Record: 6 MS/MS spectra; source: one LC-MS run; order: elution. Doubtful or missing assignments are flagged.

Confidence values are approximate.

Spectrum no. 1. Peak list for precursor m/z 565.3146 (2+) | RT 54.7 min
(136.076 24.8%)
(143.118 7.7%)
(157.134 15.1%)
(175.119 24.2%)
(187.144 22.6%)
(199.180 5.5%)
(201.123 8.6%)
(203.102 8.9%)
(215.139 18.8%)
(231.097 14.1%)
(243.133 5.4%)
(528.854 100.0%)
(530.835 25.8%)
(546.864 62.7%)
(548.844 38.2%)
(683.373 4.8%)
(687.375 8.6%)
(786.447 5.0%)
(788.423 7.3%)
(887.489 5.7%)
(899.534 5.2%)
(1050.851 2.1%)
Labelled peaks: none
Peptide: no peptide assigned

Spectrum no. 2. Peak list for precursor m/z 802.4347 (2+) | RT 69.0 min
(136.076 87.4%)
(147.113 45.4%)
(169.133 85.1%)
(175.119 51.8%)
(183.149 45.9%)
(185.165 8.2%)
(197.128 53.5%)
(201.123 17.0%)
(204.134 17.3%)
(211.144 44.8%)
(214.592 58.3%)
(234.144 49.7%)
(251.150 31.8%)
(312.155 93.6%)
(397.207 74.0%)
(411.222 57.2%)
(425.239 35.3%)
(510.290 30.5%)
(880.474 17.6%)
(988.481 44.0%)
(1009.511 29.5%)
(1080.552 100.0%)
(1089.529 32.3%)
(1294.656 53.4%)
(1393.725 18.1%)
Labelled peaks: y1 +K at 147.113; y2 +S at 234.144; y3 +Y at 397.207; y4 +I at 510.290; y8 at 880.474; y9 +E at 1009.511; y10 +A at 1080.552; y12 +DV at 1294.656; y13 +V at 1393.725; b2 +IP at 211.144; b4 +VD at 425.239; a2 at 183.149; PV-CO internal at 169.133; PV internal at 197.128; PVD internal at 312.155; PVDV internal at 411.222; Imm-Y at 136.076
Peptide: IPVDVAEGDVVIYSK, almost certain, 99%
Stretches of unproven order: I1-P2, G8-V11

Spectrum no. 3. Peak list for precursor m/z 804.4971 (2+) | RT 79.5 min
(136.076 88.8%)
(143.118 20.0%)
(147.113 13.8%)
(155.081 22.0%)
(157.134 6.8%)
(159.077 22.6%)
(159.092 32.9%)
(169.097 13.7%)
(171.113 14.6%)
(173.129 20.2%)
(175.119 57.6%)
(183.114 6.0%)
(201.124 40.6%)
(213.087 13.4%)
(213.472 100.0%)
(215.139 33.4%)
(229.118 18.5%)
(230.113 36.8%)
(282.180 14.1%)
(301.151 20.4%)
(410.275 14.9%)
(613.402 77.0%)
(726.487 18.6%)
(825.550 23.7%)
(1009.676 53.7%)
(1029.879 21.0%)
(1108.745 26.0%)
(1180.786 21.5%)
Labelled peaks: y1 +K at 147.113; y6 at 613.402; y7 +L at 726.487; y8 +V at 825.550; y10 +AL at 1009.676; y11 +V at 1108.745; b2 +TG at 159.077; b3 +A at 230.113; b4 +A at 301.151; LPA internal at 282.180; PALK internal at 410.275
Peptide: TGAAQAVALVLPALKGK, almost certain, 99%
Stretches of unproven order: T1-G2, Q5-A6, A8-L9, P12-G16

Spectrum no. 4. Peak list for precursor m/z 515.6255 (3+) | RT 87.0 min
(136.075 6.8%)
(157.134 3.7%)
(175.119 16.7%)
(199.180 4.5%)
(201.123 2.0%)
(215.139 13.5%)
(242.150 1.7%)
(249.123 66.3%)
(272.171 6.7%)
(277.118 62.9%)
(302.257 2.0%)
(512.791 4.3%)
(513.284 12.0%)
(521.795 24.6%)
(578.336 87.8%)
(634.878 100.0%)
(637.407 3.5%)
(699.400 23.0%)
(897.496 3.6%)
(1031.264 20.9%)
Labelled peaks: y1 +R at 175.119; y2 +P at 272.171; y8++ at 521.795; y9++ +L at 578.336; y10++ +I at 634.878; y11++ +E at 699.400; b2 +FE at 277.118; y7-NH3 at 897.496; y8-H2O++ at 512.791; y8-NH3++ at 513.284; a2 at 249.123; LQ internal at 242.150
Peptide: FEILQMELLRPR, almost certain, 99%
Stretches of unproven order: Q5-R10

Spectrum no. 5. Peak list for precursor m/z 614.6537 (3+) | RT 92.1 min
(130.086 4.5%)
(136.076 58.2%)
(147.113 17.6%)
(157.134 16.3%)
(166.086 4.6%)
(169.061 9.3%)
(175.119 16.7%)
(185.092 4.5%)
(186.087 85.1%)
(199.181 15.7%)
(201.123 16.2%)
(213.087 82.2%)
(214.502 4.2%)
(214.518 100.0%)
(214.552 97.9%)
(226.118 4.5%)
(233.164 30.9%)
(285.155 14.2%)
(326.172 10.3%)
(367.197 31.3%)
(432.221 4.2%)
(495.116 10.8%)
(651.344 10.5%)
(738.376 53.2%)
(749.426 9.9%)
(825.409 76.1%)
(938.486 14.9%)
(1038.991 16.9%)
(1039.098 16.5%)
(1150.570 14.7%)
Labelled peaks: y1 +K at 147.113; y3 +GY at 367.197; y6 +GNI at 651.344; y6++ at 326.172; y7 +S at 738.376; y8 +S at 825.409; y9 +L at 938.486; y11 +PD at 1150.570; b2 +AN at 186.087; b3 +V at 285.155; b4 +F at 432.221; y1-NH3 at 130.086; b2-NH3 at 169.061; PD-CO internal at 185.092; LS internal at 201.123; PD internal at 213.087; Imm-Y at 136.076
Peptide: ANVFIFPDLSSGNIGYK, almost certain, 99%
Stretches of unproven order: A1-N2, I5-F6, P7-D8, G12-I14, G15-Y16

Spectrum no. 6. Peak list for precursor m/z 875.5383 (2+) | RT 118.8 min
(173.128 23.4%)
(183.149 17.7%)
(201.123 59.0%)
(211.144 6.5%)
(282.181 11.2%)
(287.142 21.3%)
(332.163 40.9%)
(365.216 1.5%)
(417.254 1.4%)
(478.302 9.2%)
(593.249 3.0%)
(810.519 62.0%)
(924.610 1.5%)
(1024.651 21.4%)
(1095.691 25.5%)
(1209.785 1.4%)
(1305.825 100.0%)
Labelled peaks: y8 at 810.519; y10 +TL at 1024.651; y11 +A at 1095.691; y13 +PI at 1305.825; b2 +SL at 201.123; b3 +M at 332.163; a2 at 173.128; LP-CO internal at 183.149; LP internal at 211.144; PIA internal at 282.181
Peptide: SLMLPIATLPAAGLLLR, highly likely, 90%
Stretches of unproven order: S1-L2, P5-I6, T8-L9, P10-R17

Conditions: Proteins were digested with trypsin. Spectra from Q Exactive.